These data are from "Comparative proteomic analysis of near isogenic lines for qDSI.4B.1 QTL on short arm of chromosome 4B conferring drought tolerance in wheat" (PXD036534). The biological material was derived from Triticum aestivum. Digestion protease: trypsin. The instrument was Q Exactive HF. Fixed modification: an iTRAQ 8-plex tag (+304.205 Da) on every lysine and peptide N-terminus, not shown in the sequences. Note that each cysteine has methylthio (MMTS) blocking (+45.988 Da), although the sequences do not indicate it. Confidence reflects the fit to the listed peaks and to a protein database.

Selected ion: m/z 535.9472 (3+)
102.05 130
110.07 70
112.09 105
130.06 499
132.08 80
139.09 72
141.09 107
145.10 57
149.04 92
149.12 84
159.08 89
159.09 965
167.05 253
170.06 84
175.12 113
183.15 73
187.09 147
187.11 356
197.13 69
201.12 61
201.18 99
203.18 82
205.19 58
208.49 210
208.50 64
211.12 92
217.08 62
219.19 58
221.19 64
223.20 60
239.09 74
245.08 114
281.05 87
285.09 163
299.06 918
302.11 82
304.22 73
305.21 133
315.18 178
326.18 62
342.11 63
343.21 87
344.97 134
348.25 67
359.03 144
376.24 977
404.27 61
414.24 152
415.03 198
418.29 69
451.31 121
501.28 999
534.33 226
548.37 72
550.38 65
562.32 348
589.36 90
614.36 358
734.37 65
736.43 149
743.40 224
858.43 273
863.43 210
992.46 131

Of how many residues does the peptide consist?
It has 11 residues.

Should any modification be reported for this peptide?
No, none.

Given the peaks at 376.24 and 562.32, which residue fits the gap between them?
Peak-to-peak difference 186.08; matches tryptophan (W), residue mass 186.08.

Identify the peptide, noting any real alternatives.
{"AWWDEISARPA": "confident, 99%"}

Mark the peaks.
102.05 Imm-E | 112.09 Imm-R-NH3 | 159.08 int(SA) | 159.09 Imm-W | 187.11 y2 | 201.12 int(IS) | 217.08 int(DE-CO) | 245.08 int(DE) | 302.11 int(WD) | 315.18 int(SAR) | 326.18 y3-NH3 | 343.21 y3 | 348.25 a1 | 376.24 b1 | 414.24 y4 | 501.28 y5 | 534.33 a2 | 562.32 b2 | 614.36 y6 | 743.40 y7 | 858.43 y8 | 863.43 b4 | 992.46 b5

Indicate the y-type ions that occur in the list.
y2, y3, y4, y5, y6, y7 and y8.

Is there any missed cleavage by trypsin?
Missed cleavages: none.

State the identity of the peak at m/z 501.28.
The peak at m/z 501.28 is y5: the last 5 residues (SARPA), charge 1+.